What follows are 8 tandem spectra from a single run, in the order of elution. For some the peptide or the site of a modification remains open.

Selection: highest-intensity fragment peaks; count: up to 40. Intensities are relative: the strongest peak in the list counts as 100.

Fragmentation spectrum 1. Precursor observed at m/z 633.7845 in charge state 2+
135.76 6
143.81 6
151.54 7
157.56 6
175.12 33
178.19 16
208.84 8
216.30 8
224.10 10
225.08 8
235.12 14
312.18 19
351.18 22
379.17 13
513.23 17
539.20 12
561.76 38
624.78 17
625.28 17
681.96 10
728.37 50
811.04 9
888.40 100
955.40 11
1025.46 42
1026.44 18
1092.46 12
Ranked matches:
#1 SGPHC(+57.02)SESIHR [confident]
Organism: Homo sapiens
Identified fragments: 175.12 y1 | 312.18 y2 | 728.37 y6 | 888.40 y7 | 1025.46 y8 | 513.23 y8^2+ | 561.76 y9^2+ | 379.17 b4 | 539.20 b5 | 955.40 b9 | 1092.46 b10 | 224.10 b3-18 | 351.18 a4 | 624.78 parent-18^2+ | 625.28 parent-17^2+ | 235.12 int PH

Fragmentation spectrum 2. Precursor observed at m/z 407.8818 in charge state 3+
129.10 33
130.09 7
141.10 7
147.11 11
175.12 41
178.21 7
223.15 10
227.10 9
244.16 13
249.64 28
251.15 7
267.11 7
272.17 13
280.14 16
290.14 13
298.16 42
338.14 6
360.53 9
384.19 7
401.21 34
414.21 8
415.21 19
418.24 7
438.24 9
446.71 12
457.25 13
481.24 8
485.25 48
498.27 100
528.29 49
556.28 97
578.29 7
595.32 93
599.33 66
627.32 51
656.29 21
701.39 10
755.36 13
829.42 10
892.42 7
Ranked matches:
#1 REGAAAAPPPER [confident]
Organism: Homo sapiens
Identified fragments: 175.12 y1 | 401.21 y3 | 498.27 y4 | 249.64 y4^2+ | 595.32 y5 | 298.16 y5^2+ | 414.21 b4 | 485.25 b5 | 556.28 b6 | 627.32 b7 | 384.19 y3-17 | 481.24 y4-17 | 578.29 y5-17 | 457.25 a5 | 528.29 a6 | 599.33 a7 | 227.10 int PE

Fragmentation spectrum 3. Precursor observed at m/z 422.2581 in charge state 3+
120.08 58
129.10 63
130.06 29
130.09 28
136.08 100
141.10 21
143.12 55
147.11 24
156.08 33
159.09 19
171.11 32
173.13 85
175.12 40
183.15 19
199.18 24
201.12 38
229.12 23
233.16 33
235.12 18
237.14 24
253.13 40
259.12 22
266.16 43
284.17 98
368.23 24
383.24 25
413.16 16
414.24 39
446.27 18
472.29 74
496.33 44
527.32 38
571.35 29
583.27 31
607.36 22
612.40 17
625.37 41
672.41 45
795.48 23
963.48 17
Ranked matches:
#1 KLDIGLELVHK [confident]
Organism: Homo sapiens
Identified fragments: 147.11 y1 | 284.17 y2 | 383.24 y3 | 496.33 y4 | 625.37 y5 | 795.48 y7 | 527.32 b5 | 129.10 y1-18 | 130.09 y1-17 | 266.16 y2-18 | 607.36 y5-18 | 446.27 y8-17^2+

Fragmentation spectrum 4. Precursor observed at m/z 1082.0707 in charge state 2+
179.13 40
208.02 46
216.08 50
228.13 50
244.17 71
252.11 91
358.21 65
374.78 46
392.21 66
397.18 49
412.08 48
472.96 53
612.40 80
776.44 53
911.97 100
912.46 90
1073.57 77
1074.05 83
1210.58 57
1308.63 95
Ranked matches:
#1 HNLGLQLSVETLDGQSINPK [tentative]
Identified fragments: 244.17 y2 | 358.21 y3 | 252.11 b2 | 776.44 b7 | 1073.57 parent-17^2+

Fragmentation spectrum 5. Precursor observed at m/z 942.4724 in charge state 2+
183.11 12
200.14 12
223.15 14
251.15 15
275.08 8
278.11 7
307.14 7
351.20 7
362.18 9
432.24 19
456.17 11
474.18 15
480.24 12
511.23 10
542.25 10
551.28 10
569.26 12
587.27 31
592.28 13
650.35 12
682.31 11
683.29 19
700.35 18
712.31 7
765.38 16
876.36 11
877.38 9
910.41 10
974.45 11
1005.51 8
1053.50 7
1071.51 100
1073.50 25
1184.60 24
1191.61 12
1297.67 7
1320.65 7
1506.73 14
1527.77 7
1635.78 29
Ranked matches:
#1 SGEEALIIPPDAVAVDC(+57.02)K [fairly confident]
Organism: Homo sapiens
Identified fragments: 307.14 y2 | 592.28 y5 | 974.45 y9 | 1071.51 y10 | 1184.60 y11 | 474.18 b5 | 587.27 b6 | 700.35 b7 | 1053.50 y10-18 | 456.17 b5-18 | 569.26 b6-18 | 480.24 int PPDAV | 551.28 int PPDAVA

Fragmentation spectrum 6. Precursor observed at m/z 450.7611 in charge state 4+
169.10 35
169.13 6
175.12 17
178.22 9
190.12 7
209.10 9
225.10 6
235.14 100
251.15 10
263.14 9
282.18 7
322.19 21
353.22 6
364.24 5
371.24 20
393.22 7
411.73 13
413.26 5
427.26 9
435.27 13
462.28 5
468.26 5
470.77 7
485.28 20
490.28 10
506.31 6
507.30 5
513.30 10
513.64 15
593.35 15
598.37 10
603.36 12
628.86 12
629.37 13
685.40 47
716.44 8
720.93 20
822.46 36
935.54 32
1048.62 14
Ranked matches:
#1 YVPAIAHLIHSLNPVR [confident]
Organism: Homo sapiens
Identified fragments: 175.12 y1 | 371.24 y3 | 485.28 y4 | 598.37 y5 | 685.40 y6 | 822.46 y7 | 411.73 y7^2+ | 935.54 y8 | 1048.62 y9 | 593.35 y10^2+ | 628.86 y11^2+ | 720.93 y13^2+ | 513.30 y14^3+ | 263.14 b2 | 235.14 a2 | 169.10 int PA | 209.10 int AH | 225.10 int HS | 251.15 int HL | 282.18 int PAI | 322.19 int IAH | 353.22 int PAIA | 364.24 int HLI | 393.22 int AIAH | 435.27 int IAHL | 490.28 int PAIAH | 603.36 int PAIAHL | 513.64 y14^3+ isotope | 629.37 y11^2+ isotope

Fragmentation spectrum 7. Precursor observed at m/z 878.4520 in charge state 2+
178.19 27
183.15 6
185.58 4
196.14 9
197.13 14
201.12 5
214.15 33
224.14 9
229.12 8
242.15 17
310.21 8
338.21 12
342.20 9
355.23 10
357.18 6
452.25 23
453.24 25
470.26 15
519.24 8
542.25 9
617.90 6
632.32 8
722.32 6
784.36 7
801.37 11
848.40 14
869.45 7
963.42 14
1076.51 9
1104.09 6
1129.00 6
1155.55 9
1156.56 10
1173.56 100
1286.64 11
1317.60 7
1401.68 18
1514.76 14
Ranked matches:
#1 QLLDLPLDTDLENEK [confident]
Organism: Homo sapiens
Identified fragments: 519.24 y4 | 632.32 y5 | 848.40 y7 | 963.42 y8 | 1076.51 y9 | 1173.56 y10 | 1286.64 y11 | 1401.68 y12 | 1514.76 y13 | 242.15 b2 | 355.23 b3 | 470.26 b4 | 1155.55 y10-18 | 224.14 b2-18 | 338.21 b3-17 | 452.25 b4-18 | 453.24 b4-17 | 214.15 a2 | 869.45 parent-18^2+ | 201.12 int LD-28 | 229.12 int LD | 342.20 int LLD | 542.25 int PLDTD | 1156.56 y10-18 isotope

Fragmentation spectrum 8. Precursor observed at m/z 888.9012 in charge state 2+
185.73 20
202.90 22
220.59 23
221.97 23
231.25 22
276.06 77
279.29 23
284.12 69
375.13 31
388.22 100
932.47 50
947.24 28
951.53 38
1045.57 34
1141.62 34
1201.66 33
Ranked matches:
#1 DC(+57.02)VMMFTYVELPSGK [tentative]
Identified fragments: 388.22 y4 | 276.06 b2 | 375.13 b3

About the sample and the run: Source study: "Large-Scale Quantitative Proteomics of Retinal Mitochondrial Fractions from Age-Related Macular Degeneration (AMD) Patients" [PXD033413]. Species: Homo sapiens. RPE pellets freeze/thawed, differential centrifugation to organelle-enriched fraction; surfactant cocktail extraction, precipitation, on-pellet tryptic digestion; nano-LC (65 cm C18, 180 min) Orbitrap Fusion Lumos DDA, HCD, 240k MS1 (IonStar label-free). Experimental condition: material: retinal pigment epithelium, organelle-enriched fraction; clinical group: early AMD (Minnesota Grading System stage 2). Protein digestion was performed with trypsin. The spectra were recorded on Orbitrap Fusion Lumos.